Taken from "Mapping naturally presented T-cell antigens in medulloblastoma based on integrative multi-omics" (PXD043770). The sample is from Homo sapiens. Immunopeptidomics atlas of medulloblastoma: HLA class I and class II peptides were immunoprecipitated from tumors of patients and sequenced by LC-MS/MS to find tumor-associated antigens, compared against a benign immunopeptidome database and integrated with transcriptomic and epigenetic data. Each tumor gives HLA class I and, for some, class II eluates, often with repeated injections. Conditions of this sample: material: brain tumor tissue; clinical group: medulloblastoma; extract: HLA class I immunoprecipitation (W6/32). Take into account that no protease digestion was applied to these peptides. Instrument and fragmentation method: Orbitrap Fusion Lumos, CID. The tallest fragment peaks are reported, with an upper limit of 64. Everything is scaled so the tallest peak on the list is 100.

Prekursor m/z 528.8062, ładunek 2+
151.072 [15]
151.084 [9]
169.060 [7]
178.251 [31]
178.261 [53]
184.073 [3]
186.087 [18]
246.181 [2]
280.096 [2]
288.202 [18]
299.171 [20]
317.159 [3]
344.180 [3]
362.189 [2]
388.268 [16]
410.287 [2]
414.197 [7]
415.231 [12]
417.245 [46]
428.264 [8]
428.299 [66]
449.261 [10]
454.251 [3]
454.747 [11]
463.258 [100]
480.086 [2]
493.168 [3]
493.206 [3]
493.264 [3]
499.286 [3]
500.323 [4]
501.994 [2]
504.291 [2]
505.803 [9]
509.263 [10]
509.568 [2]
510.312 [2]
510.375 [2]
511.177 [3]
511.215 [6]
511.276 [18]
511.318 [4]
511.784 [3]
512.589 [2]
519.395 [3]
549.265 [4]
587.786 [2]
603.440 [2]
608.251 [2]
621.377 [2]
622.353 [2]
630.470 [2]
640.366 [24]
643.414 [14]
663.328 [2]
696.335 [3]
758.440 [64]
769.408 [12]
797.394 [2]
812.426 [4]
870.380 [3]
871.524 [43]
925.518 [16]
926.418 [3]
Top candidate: GQIDLLERL
P(correct): 99%
Close rivals: none
Modifications: none
Chemical formula: C46H81N13O15
Theoretical neutral mass: 1055.5975 Da
Error: +0.3 ppm
Cleavages seen: 6 of 8
Source protein: Adenomatous polyposis coli protein (APC, P25054)
Stretches of unproven order: G1-Q2
Fragment assignments:
151.072 [15] [none]
151.084 [9] [none]
169.060 [7] [b2-17]
178.251 [31] [none]
178.261 [53] [none]
184.073 [3] [none]
186.087 [18] [b2]
246.181 [2] [none]
280.096 [2] [none]
288.202 [18] [y2]
299.171 [20] [b3]
317.159 [3] [none]
344.180 [3] [none]
362.189 [2] [none]
388.268 [16] [none]
410.287 [2] [none]
414.197 [7] [b4]
415.231 [12] [none]
417.245 [46] [y3]
428.264 [8] [none]
428.299 [66] [none]
449.261 [10] [none]
454.251 [3] [b8-18^2+]
454.747 [11] [b8-17^2+]
463.258 [100] [b8^2+]
480.086 [2] [none]
493.168 [3] [none]
493.206 [3] [none]
493.264 [3] [none]
499.286 [3] [none]
500.323 [4] [none]
501.994 [2] [none]
504.291 [2] [none]
505.803 [9] [none]
509.263 [10] [none]
509.568 [2] [none]
510.312 [2] [none]
510.375 [2] [none]
511.177 [3] [none]
511.215 [6] [none]
511.276 [18] [none]
511.318 [4] [none]
511.784 [3] [none]
512.589 [2] [none]
519.395 [3] [none]
549.265 [4] [none]
587.786 [2] [none]
603.440 [2] [none]
608.251 [2] [none]
621.377 [2] [none]
622.353 [2] [b6-18]
630.470 [2] [none]
640.366 [24] [b6]
643.414 [14] [y5]
663.328 [2] [none]
696.335 [3] [none]
758.440 [64] [y6]
769.408 [12] [b7]
797.394 [2] [none]
812.426 [4] [none]
870.380 [3] [none]
871.524 [43] [y7]
925.518 [16] [b8]
926.418 [3] [none]